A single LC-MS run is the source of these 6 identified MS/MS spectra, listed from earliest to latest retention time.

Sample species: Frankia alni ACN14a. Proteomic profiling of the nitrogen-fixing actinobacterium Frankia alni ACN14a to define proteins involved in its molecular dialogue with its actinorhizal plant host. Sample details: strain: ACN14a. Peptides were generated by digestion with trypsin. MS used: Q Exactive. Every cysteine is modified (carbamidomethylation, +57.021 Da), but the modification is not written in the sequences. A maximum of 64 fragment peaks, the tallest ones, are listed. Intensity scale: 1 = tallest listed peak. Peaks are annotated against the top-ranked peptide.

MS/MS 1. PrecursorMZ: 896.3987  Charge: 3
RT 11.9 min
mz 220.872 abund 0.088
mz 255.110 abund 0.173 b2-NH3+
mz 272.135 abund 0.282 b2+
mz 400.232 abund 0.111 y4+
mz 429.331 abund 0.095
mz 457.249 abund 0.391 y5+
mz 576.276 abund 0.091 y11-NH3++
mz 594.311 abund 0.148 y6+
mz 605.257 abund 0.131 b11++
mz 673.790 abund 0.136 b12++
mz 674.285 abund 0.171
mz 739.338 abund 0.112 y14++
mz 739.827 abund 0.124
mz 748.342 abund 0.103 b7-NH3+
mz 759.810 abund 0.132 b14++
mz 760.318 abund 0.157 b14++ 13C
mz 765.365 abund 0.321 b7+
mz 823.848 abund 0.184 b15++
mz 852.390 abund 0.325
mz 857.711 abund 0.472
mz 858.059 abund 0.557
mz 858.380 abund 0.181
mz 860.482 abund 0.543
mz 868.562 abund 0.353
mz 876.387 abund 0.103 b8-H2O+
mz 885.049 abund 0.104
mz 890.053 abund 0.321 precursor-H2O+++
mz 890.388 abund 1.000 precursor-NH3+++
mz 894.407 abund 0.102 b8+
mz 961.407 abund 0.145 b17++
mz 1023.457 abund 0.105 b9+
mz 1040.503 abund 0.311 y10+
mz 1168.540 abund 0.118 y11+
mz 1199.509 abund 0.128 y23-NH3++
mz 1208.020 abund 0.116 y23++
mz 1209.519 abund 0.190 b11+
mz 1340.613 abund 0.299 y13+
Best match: DRPSTAHEEGEHGDQFQGNHGPAGR as its M+1 isotope (0.99)
Calculated monoisotopic mass: 2685.1665 Da | Cleavages seen: 12 of 24 | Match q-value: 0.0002 | Protein match: (2,3-dihydroxybenzoyl)adenylate synthase (2, 3-dihydroxybenzoate-AMP ligase Dihydroxybenzoic acid-activating enzyme) (FRAAL4648, Q0RGU6)

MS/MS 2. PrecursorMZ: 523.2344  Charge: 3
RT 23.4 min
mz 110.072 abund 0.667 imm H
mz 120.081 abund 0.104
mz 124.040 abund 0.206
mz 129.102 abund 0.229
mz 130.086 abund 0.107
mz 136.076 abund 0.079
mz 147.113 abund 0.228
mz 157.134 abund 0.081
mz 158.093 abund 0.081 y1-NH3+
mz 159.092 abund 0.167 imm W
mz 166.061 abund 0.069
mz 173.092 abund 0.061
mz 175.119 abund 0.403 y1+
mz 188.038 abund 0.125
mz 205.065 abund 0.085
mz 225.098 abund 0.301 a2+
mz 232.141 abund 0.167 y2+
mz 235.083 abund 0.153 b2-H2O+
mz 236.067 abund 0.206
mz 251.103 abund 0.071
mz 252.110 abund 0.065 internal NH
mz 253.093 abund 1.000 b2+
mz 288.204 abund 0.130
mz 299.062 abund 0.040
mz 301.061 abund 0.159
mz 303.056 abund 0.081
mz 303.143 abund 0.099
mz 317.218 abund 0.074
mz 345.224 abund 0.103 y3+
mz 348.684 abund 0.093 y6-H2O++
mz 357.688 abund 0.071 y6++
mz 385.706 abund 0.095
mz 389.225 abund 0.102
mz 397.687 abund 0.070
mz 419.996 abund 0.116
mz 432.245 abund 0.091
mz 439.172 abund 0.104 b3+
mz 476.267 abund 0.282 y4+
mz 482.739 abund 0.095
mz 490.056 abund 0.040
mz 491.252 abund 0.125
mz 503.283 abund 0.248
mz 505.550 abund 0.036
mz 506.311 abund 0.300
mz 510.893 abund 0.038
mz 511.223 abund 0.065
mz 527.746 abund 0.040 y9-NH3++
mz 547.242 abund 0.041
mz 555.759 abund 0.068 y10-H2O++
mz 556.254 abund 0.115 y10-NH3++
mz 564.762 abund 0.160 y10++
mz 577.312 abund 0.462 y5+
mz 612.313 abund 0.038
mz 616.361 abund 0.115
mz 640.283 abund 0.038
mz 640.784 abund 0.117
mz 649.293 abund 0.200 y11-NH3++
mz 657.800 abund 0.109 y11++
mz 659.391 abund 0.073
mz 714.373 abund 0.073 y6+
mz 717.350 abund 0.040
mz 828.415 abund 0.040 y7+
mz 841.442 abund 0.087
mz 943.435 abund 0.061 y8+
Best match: DHWGQDNHTMIGR as its M+1 isotope (0.99)
Calculated monoisotopic mass: 1565.6794 Da | Cleavages seen: 10 of 12 | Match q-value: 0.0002 | Protein match: Uncharacterized protein (FRAAL3169, Q0RKZ2)

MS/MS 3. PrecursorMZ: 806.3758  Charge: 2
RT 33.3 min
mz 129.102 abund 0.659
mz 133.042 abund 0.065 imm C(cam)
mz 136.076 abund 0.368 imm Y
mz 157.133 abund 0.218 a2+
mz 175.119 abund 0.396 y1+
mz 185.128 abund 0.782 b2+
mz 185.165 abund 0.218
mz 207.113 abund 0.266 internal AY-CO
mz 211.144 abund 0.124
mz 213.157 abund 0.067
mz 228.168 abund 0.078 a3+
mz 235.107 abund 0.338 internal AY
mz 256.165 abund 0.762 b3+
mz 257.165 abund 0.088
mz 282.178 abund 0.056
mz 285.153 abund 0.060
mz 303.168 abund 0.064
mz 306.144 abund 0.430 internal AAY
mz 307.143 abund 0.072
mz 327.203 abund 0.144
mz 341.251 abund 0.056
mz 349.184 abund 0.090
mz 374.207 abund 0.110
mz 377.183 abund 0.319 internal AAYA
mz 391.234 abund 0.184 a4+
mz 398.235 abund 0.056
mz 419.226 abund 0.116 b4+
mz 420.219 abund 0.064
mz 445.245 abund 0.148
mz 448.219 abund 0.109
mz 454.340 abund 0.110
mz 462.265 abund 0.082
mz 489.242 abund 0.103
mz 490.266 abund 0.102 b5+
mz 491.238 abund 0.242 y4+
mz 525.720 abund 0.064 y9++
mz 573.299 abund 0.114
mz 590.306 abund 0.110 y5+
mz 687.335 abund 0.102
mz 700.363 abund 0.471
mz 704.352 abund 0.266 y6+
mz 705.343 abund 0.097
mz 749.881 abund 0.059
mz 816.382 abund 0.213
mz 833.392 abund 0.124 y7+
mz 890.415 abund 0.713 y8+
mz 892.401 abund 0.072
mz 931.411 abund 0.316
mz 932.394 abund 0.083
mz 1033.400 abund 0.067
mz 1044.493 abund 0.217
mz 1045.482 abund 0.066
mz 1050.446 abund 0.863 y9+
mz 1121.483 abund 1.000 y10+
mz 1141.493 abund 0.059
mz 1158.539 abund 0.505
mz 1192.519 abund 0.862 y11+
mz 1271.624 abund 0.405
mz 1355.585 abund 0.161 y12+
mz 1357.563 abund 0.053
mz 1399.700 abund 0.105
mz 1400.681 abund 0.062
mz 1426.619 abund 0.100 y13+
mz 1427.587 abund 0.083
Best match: LAAYAACGENVNAMR as its M+1 isotope (0.99)
Calculated monoisotopic mass: 1609.7341 Da | Cleavages seen: 11 of 14 | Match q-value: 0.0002 | Protein match: NAD(P)(+) transhydrogenase (Si-specific) (sthA, Q0RCP8)

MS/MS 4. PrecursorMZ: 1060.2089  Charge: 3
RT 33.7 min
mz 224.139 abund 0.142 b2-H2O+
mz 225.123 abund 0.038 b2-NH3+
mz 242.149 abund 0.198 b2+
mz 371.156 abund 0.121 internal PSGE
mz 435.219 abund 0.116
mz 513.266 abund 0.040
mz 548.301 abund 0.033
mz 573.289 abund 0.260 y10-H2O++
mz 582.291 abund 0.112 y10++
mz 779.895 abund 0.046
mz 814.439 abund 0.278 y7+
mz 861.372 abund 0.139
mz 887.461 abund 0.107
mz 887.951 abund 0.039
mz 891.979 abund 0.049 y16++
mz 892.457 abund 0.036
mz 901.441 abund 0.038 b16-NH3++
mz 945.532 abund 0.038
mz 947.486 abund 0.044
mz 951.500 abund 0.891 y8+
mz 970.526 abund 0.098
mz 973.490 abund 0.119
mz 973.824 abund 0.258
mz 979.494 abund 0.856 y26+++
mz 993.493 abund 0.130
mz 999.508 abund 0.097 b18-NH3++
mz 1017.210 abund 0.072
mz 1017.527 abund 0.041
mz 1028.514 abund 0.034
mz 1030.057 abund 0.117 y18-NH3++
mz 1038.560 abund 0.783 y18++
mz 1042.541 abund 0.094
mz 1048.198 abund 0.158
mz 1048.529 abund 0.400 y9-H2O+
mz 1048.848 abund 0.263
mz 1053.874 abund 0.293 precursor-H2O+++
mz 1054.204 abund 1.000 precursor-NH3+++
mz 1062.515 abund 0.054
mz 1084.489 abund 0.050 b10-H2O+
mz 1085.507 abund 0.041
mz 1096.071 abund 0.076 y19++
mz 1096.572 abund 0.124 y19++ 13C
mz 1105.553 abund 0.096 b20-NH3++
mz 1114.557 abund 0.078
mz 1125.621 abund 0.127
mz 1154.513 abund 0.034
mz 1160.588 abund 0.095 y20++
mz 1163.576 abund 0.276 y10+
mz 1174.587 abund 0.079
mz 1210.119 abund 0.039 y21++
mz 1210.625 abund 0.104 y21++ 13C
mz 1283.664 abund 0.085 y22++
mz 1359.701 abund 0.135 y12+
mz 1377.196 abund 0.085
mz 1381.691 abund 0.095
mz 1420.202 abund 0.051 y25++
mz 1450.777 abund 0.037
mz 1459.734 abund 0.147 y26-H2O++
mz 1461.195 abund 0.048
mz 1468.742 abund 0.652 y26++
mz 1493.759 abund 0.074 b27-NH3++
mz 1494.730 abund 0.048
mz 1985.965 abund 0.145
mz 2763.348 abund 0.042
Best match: QLPSGEFVEDHRPKPTPVPDHPLVTNDR as its M+1 isotope (0.90)
Calculated monoisotopic mass: 3176.6003 Da | Cleavages seen: 12 of 27 | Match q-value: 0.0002 | Protein match: Cytochrome bc1 complex cytochrome b subunit (qcrB, Q0RFJ4)

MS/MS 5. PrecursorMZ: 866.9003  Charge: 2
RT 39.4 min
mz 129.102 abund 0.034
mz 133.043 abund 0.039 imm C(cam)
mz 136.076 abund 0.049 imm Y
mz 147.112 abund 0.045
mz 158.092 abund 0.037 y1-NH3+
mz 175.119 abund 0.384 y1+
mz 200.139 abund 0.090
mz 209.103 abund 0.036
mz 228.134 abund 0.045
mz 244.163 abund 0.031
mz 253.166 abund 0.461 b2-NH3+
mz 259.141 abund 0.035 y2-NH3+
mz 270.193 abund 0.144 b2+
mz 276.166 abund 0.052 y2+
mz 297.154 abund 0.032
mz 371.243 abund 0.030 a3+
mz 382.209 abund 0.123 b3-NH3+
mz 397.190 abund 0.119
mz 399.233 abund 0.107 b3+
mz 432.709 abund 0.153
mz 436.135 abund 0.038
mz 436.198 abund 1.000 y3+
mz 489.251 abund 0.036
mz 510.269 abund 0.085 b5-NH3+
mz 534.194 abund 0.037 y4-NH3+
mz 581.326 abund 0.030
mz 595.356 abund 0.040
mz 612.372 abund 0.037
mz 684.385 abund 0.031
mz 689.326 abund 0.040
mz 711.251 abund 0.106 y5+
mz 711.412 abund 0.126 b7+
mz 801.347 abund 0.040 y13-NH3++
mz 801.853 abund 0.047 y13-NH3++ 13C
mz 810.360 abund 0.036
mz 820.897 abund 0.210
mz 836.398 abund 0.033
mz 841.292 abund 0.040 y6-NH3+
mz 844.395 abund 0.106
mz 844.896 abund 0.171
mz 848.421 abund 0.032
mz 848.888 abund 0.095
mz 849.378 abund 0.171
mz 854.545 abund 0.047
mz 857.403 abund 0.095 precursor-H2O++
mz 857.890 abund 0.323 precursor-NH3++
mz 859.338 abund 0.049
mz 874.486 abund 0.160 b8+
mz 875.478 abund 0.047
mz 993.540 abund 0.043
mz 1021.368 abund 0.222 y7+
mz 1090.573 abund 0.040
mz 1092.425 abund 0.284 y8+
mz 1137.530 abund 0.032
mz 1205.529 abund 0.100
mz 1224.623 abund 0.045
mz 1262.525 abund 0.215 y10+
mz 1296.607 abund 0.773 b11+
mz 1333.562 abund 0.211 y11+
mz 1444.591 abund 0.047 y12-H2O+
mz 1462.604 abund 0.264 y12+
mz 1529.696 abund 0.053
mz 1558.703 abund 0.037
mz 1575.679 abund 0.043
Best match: LREAGLAYFCDCTR as its M+1 isotope (0.99)
Calculated monoisotopic mass: 1730.7869 Da | Cleavages seen: 10 of 13 | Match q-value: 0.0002 | Protein match: Glutamate--tRNA ligase (gltX, Q0RF57)

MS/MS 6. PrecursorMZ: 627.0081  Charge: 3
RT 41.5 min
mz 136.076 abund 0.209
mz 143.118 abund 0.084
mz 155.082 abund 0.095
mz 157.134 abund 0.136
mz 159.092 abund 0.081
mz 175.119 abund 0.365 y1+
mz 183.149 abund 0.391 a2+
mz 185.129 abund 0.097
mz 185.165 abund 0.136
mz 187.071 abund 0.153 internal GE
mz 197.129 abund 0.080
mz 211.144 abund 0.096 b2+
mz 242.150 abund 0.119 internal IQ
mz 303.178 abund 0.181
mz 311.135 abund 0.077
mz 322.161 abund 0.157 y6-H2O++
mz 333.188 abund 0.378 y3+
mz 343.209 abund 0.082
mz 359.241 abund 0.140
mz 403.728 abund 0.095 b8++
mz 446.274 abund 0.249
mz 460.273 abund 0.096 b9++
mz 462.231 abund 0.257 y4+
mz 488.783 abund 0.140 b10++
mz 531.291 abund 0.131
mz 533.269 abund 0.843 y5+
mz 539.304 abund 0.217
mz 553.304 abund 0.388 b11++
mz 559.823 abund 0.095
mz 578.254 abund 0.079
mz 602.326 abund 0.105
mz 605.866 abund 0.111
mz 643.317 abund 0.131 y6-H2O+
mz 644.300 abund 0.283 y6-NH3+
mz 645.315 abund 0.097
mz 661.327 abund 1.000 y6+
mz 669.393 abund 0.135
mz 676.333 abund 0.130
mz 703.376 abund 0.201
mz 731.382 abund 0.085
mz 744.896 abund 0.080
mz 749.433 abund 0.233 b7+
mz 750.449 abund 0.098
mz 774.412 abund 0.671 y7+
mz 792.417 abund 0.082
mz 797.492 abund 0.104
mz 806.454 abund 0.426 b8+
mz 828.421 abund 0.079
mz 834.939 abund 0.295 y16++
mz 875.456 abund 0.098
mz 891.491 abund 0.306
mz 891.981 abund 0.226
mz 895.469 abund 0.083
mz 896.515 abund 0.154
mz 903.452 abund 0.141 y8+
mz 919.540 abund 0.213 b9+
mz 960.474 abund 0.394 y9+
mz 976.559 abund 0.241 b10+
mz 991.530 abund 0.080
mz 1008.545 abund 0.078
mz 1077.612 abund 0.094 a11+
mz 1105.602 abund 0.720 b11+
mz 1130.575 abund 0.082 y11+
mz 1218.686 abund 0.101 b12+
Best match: PLGRPIDGLGEIQAEGTR (0.99)
Calculated monoisotopic mass: 1877.9959 Da | Cleavages seen: 11 of 17 | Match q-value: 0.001 | Protein match: ATP synthase subunit alpha (atpA, Q0RDB2)